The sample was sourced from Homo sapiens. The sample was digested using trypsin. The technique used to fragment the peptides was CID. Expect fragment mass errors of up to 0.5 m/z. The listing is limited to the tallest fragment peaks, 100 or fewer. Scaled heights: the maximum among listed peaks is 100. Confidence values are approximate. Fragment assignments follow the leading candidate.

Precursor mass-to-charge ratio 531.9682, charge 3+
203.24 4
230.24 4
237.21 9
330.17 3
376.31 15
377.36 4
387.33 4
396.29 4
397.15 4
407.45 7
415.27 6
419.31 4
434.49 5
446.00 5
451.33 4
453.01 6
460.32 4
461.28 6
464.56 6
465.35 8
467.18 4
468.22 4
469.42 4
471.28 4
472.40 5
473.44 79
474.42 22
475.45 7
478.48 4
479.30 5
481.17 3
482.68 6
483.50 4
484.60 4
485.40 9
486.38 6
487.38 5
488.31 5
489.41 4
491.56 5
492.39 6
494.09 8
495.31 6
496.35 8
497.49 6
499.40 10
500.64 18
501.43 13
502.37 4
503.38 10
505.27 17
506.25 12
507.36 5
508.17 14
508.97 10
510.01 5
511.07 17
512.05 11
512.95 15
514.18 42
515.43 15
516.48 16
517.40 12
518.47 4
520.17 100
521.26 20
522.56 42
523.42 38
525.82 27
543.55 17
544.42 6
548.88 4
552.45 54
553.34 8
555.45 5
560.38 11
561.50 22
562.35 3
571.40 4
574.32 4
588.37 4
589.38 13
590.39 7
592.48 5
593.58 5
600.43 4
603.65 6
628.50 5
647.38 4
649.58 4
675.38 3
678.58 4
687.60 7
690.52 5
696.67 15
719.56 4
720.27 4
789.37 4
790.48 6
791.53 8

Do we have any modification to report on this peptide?
Yes. Modification entry: a TMT 6/10/11-plex tag on K14.

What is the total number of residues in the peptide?
14 residues in total.

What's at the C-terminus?
Residue: lysine (K).

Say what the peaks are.
* 473.44 = y2
* 552.45 = b12-H2O 2+
* 561.50 = b12 2+
* 696.67 = y12 2+
* 376.31 = y1
* 589.38 = b6
* 560.38 = y3
* 503.38 = y8 2+
* 237.21 = y2 2+
* 791.53 = y6
* 377.36 = y1 isotope
* 647.38 = y4
* 203.24 = b2

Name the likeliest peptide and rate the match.
1) TTSVSLTIGSSSPK[+229.1629], probability 99%